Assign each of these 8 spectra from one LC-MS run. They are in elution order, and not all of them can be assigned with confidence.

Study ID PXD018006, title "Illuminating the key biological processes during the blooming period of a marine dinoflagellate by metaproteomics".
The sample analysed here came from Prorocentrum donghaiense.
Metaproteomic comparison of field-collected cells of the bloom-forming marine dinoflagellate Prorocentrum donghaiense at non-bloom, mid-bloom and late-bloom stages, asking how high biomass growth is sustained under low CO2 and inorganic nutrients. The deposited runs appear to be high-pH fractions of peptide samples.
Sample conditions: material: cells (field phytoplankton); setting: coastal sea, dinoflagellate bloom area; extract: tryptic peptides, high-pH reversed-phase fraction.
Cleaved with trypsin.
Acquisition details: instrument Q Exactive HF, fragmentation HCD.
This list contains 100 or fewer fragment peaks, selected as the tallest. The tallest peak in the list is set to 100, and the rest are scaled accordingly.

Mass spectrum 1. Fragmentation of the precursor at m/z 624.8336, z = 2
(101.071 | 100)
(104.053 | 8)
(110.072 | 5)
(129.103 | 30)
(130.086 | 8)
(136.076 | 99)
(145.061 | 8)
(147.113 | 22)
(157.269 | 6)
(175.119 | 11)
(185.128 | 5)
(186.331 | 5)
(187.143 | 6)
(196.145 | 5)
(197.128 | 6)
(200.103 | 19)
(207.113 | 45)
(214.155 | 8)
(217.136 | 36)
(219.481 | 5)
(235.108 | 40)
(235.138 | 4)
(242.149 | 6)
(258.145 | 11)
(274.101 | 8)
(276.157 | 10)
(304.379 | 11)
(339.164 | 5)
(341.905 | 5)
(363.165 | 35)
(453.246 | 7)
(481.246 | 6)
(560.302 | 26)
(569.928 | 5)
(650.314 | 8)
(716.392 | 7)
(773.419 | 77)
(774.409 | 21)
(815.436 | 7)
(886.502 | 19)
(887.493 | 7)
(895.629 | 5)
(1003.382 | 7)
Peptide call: YAQLGGVGNIEK - almost certain
Error: +1.3 ppm
Peak labels: 101.071: imm. Q | 129.103: y1-H2O+ | 130.086: y1-NH3+ | 136.076: imm. Y | 147.113: y1+ | 200.103: int(AQ) | 207.113: a2+ | 214.155: int(QL-CO) | 235.108: b2+ | 242.149: int(QL) | 258.145: y2-H2O+ | 276.157: y2+ | 363.165: b3+ | 560.302: y5+ | 716.392: y7+ | 773.419: y8+ | 886.502: y9+

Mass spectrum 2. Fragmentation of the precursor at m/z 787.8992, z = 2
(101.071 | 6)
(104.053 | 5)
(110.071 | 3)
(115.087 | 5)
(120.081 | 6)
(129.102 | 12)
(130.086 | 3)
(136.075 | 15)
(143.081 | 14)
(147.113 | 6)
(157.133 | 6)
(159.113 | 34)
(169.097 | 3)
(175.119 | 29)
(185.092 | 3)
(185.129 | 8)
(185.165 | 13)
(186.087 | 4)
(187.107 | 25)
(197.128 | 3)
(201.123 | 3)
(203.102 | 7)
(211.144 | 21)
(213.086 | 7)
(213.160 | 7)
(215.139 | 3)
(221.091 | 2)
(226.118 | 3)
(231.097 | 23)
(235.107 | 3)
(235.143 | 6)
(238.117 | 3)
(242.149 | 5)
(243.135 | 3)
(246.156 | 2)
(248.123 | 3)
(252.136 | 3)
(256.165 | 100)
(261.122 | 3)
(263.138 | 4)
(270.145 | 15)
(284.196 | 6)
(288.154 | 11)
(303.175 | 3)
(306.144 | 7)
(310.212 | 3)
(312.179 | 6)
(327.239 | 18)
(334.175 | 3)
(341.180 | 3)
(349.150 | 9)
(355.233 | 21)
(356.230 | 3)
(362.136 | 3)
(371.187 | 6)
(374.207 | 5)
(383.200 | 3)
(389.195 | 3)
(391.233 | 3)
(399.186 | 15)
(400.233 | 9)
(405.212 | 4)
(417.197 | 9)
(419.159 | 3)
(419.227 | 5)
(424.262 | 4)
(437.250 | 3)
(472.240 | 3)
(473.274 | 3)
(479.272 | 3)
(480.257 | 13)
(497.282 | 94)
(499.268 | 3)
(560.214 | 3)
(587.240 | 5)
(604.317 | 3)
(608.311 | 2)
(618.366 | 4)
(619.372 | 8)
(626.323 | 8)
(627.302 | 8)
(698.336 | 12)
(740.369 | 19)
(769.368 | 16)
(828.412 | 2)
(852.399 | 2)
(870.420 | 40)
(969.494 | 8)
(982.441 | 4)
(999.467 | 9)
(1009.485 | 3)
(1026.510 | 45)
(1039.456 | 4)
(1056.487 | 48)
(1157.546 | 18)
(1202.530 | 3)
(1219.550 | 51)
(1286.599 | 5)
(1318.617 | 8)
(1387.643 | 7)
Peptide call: unassigned
Seems to contain ions of: AALVYGQMNEPPGAR (2+, m/z 787.39): 143.081: b2+ | 175.119: y1+ | 246.156: y2+ | 256.165: b3+ | 303.175: y3+ | 355.233: b4+ | 400.233: y4+ | 497.282: y5+ | 626.323: y6+ | 740.369: y7+ | 999.467: y9+ | 1056.487: y10+ | 1219.550: y11+ | 1318.617: y12+

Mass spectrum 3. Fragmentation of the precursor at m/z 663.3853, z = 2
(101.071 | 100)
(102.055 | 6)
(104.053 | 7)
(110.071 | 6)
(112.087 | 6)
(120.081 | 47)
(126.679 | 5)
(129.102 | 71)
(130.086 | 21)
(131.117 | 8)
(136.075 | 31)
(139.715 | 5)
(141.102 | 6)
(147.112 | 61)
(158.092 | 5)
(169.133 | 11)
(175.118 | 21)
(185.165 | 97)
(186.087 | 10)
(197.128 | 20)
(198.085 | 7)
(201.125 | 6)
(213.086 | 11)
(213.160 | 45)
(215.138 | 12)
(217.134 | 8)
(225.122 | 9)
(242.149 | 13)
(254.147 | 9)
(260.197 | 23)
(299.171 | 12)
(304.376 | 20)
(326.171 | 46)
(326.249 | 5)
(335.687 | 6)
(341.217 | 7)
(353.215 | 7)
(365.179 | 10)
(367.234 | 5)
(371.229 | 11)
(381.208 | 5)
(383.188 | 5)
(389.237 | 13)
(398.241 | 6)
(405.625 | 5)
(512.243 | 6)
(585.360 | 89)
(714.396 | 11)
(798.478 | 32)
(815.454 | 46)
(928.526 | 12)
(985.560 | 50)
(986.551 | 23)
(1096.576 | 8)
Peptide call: unidentified

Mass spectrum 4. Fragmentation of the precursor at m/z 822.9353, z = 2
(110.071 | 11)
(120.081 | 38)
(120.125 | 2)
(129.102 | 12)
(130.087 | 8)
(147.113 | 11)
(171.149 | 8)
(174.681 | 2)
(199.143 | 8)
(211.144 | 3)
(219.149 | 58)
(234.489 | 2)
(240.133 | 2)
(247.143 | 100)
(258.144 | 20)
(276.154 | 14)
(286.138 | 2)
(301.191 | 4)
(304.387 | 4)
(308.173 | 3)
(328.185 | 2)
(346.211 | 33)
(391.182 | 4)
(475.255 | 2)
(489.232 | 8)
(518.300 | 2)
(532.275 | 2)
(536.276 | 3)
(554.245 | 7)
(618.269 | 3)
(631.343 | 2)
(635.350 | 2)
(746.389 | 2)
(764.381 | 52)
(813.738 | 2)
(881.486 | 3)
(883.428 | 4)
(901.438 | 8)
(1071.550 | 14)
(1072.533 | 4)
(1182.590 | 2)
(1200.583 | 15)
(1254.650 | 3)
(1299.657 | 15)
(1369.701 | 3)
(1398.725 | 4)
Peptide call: VFVVEGLHPIYDEK - almost certain
Error: +0.1 ppm
Peak labels: 110.071: imm. H | 120.081: imm. F | 129.102: y1-H2O+ | 130.087: y1-NH3+ | 147.113: y1+ | 171.149: int(VV-CO) | 199.143: int(VV) | 211.144: int(PI) | 219.149: a2+ | 247.143: b2+ | 258.144: y2-H2O+ | 276.154: y2+ | 286.138: int(VEG) | 308.173: int(GLH) | 328.185: int(VVE) | 346.211: b3+ | 391.182: y3+ | 475.255: int(FVVE) | 489.232: int(PIYD) | 536.276: y9++ | 554.245: y4+ | 631.343: b6+ | 764.381: y6+ | 881.486: b8+ | 883.428: y7-H2O+ | 901.438: y7+ | 1071.550: y9+ | 1200.583: y10+ | 1299.657: y11+ | 1369.701: b12+ | 1398.725: y12+

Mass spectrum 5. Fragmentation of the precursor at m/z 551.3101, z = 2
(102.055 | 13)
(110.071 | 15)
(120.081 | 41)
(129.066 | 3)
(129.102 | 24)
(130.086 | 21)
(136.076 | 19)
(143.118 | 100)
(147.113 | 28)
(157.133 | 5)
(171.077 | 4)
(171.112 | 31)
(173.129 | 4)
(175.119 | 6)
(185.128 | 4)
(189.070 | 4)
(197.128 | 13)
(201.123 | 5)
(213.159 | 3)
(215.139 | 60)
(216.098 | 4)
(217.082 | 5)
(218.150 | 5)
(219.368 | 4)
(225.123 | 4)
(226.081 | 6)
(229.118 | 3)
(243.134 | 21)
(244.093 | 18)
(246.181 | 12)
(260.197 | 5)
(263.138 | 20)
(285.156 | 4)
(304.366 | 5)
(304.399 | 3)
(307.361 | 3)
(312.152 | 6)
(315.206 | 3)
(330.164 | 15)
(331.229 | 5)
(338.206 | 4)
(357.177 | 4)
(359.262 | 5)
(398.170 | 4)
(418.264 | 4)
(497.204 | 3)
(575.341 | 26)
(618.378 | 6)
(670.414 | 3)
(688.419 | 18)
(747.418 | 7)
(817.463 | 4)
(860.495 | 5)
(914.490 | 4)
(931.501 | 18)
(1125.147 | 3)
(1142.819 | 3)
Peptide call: GLNELSELVK - highly likely
Error: -1.9 ppm
Peak labels: 102.055: imm. E | 129.102: y1-H2O+ | 130.086: y1-NH3+ | 143.118: a2+ | 147.113: y1+ | 171.112: b2+ | 173.129: int(LS-CO) | 201.123: int(LS) | 213.159: int(LV) | 215.139: int(EL-CO) | 216.098: int(NE-CO) | 217.082: int(SE) | 225.123: int(EL-H2O) | 226.081: int(NE-H2O) | 243.134: int(EL) | 244.093: int(NE) | 246.181: y2+ | 285.156: b3+ | 312.152: int(ELS-H2O) | 330.164: int(ELS) | 357.177: int(LNE) | 359.262: y3+ | 575.341: y5+ | 670.414: y6-H2O+ | 688.419: y6+ | 817.463: y7+ | 914.490: y8-NH3+ | 931.501: y8+

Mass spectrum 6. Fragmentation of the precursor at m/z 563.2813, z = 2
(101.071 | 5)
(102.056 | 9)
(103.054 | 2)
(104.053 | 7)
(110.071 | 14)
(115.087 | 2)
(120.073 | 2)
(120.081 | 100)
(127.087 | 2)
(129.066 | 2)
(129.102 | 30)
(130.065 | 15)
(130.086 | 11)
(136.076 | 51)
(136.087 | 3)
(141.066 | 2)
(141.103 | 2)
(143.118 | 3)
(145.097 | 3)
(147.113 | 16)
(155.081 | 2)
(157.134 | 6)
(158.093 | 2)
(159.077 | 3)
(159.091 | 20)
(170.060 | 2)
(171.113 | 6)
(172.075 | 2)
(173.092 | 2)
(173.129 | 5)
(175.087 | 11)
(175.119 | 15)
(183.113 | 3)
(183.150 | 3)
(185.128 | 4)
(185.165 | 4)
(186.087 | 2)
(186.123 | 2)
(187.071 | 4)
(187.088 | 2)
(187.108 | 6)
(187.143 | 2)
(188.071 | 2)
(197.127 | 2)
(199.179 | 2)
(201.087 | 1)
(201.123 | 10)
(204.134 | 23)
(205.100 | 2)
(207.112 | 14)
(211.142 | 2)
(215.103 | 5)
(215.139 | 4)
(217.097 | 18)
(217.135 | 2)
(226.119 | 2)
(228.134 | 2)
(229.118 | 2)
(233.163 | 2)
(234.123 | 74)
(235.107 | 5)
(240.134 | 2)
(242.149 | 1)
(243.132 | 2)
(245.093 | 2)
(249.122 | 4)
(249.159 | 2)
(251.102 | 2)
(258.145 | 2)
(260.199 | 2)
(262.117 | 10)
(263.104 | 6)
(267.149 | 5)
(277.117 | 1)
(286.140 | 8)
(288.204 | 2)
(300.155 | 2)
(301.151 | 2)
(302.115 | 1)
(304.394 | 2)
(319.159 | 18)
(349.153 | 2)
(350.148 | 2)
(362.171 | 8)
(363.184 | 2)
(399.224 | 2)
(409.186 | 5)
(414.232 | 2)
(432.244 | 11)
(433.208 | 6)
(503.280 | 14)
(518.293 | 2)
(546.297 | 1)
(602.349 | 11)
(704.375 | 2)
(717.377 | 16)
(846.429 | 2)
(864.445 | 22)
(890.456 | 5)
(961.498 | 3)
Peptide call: none found

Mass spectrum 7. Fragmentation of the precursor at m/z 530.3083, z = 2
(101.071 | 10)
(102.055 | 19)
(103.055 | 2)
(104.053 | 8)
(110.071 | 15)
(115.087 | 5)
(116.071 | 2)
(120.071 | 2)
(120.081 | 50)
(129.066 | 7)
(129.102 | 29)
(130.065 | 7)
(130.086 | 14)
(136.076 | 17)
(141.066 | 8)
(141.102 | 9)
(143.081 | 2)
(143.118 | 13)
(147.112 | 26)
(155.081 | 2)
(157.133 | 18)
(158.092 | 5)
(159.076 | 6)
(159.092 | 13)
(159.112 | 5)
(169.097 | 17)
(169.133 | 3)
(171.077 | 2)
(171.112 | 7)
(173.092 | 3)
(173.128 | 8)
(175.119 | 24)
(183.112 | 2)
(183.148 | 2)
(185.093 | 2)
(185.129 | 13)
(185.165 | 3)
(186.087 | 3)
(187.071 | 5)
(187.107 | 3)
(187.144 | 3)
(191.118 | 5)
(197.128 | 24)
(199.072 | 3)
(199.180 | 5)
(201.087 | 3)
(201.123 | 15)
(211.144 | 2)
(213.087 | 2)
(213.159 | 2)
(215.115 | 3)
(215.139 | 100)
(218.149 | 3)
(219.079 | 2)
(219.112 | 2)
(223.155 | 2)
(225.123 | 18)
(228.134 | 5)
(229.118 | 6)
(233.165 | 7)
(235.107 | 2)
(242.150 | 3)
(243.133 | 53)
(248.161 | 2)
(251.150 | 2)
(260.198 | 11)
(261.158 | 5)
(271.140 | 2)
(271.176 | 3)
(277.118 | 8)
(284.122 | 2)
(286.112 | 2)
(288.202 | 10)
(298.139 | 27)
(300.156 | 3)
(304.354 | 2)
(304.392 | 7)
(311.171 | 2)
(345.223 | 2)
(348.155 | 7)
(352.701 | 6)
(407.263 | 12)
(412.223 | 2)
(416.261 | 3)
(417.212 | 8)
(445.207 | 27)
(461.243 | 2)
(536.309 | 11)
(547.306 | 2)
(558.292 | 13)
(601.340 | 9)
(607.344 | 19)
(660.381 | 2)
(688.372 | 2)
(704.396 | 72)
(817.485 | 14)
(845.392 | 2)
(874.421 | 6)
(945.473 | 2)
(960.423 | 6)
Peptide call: ELLPAEFLK - almost certain
Error: +0.8 ppm
Peak labels: 102.055: a1+ | 120.081: imm. F | 129.102: y1-H2O+ | 130.086: y1-NH3+ | 141.102: int(PA-CO) | 147.112: y1+ | 169.097: int(PA) | 173.092: int(AE-CO) | 183.148: int(LP-CO) | 201.087: int(AE) | 211.144: int(LP) | 215.139: a2+ | 225.123: b2-H2O+ | 233.165: int(FL-CO) | 243.133: b2+ | 260.198: y2+ | 261.158: int(FL) | 277.118: int(EF) | 298.139: int(PAE) | 348.155: int(AEF) | 352.701: y6++ | 407.263: y3+ | 445.207: int(PAEF) | 536.309: y4+ | 558.292: int(PAEFL) | 607.344: y5+ | 704.396: y6+ | 817.485: y7+

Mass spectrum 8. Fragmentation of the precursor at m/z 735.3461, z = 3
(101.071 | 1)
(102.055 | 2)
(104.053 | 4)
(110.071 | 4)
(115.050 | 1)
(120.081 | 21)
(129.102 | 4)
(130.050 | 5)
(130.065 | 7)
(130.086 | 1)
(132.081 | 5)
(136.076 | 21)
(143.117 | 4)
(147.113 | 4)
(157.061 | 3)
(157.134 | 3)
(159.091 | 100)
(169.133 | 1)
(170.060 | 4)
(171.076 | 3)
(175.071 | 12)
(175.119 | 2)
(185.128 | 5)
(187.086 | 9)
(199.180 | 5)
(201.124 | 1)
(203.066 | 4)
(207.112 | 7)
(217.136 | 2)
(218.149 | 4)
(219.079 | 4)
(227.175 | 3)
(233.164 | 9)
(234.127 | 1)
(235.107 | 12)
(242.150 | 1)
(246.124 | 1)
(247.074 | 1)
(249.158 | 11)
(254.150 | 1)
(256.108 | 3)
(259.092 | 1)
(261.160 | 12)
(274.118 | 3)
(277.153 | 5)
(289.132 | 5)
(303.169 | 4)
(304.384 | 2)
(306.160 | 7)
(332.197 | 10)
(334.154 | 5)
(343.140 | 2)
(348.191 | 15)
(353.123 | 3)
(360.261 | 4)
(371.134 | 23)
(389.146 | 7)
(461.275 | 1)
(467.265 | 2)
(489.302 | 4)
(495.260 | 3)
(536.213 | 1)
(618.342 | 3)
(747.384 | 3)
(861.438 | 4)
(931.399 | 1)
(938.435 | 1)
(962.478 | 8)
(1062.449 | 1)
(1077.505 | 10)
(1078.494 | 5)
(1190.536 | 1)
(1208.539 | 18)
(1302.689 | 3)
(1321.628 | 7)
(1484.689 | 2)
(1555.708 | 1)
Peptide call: unidentified